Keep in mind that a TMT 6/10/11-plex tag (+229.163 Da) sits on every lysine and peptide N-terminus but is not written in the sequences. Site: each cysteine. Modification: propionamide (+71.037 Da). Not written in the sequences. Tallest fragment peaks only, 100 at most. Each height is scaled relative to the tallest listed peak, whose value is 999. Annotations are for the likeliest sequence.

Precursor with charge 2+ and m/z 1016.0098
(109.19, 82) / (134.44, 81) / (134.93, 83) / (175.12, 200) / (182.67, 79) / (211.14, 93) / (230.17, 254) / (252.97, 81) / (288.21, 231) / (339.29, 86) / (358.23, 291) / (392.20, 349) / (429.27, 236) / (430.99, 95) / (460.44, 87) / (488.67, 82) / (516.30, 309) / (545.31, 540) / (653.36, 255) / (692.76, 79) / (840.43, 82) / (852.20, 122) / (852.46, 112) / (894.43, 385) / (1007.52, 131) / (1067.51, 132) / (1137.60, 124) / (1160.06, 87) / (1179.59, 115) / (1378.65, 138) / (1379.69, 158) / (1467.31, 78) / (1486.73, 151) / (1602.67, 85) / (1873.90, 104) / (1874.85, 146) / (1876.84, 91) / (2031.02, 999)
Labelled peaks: y1 +R at 175.12; y2 +I at 288.21; y4 +QE at 545.31; y7 +AYD at 894.43; y10 +LGD at 1179.59; y12 +AQ at 1378.65; b1 +Q at 358.23; b2 +A at 429.27; b3 +S at 516.30; b4 +H at 653.36; b6 +AQ at 852.46; b9 +LGD at 1137.60; b12 +AYD at 1486.73; precursor at 2031.02; cleaved tag at 230.17
Top hit: QASHAQLGDAYDQEIR
Chance of being right: 99%
Calculated monoisotopic mass: 2030.0020 Da
Error: +1.5 ppm
Precursor neutral mass: 2030.005 Da
Order taken from the database: A5-Q6, L7-D9, A10-D12, Q13-E14

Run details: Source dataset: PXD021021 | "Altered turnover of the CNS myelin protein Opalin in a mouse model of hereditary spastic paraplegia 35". organism=Mus musculus. Sample details: material: brain myelin; mixed conditions: wild type and FA2H knockout at 6, 13 and 17 months. The digestion used trypsin. Instrument | LTQ Orbitrap Velos. Note that fragments of known charge are reported as if singly charged.